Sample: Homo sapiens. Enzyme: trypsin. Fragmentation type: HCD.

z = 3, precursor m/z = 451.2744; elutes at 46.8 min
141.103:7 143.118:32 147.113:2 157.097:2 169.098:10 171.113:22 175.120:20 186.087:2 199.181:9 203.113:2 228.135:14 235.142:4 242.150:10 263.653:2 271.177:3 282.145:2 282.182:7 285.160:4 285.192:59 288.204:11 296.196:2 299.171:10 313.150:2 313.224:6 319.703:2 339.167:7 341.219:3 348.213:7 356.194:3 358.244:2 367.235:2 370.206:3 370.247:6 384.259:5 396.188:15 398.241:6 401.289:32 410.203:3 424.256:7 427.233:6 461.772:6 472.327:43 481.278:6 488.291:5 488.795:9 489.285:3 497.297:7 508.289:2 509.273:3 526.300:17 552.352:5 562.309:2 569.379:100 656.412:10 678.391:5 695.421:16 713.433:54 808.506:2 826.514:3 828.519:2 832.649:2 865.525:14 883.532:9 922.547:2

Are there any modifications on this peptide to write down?
No, none to report.

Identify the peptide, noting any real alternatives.
1. VAGLQGLGSPALIR | 99%

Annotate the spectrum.
141.103 -> int. PA-CO; 143.118 -> a2; 169.098 -> int. PA; 171.113 -> b2; 175.120 -> y1; 186.087 -> int. QG; 228.135 -> b3; 242.150 -> int. LQ; 271.177 -> y2-NH3; 282.182 -> int. PAL; 285.192 -> y5++; 288.204 -> y2; 299.171 -> int. GLQ; 313.150 -> int. GSPA; 313.224 -> a4; 319.703 -> y6-H2O++; 341.219 -> b4; 348.213 -> y7-H2O++; 356.194 -> int. GLQG; 384.259 -> y3-NH3; 401.289 -> y3; 472.327 -> y4; 497.297 -> y10-H2O++; 508.289 -> b6-H2O; 509.273 -> b6-NH3; 526.300 -> b6; 552.352 -> y5-NH3; 569.379 -> y5; 656.412 -> y6; 678.391 -> b8-H2O; 695.421 -> y7-H2O; 713.433 -> y7; 808.506 -> y8-H2O; 826.514 -> y8; 865.525 -> y9-H2O; 883.532 -> y9